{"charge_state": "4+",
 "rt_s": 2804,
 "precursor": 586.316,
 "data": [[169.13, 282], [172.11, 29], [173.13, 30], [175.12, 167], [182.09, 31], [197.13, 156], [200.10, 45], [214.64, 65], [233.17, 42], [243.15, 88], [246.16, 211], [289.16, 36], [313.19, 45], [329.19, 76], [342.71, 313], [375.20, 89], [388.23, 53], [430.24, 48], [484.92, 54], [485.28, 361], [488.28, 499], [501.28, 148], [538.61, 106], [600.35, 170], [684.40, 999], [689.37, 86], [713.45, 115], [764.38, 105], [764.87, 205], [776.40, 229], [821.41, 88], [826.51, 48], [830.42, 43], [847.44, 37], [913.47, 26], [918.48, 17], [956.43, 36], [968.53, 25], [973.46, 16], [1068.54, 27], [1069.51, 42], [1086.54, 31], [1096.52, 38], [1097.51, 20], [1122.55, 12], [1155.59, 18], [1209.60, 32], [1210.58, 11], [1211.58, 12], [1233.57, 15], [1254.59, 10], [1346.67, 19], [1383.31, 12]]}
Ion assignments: 175.12 -> y1 +R, 246.16 -> y2 +A, 375.20 -> y3 +E, 488.28 -> y4 +L, 684.40 -> y6 +PV, 342.71 -> y6++, 200.10 -> b2 +QA, 313.19 -> b3 +L, 973.46 -> b9, 1086.54 -> b10 +L, 182.09 -> b2-H2O, 956.43 -> b9-NH3, 1068.54 -> b10-H2O, 1069.51 -> b10-NH3, 764.38 -> b14-H2O++, 764.87 -> b14-NH3++, 821.41 -> b15-NH3++, 172.11 -> a2, 169.13 -> int. PV-CO, 197.13 -> int. PV
Leading candidate: QALHSGQNHLKEMAIPVLEAR - 90%
Modified residues: none; Formula: C101H168N32O30S; Monoisotopic mass: 2341.2325 Da; Explained intensity: 62%; Bond coverage: 9 of 20; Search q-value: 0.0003; Protein: Delta-1-pyrroline-5-carboxylate synthase (Aldh18a1, Q9Z110); Location: 139-159; Measured neutral mass: 2341.235 Da

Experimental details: The origin of the sample is Mus musculus. Conditions of this sample: material: nuclear extract; extract: GFP-trap immunoprecipitate. Protease: trypsin. How were the spectra acquired? On Q Exactive HF-X, using HCD.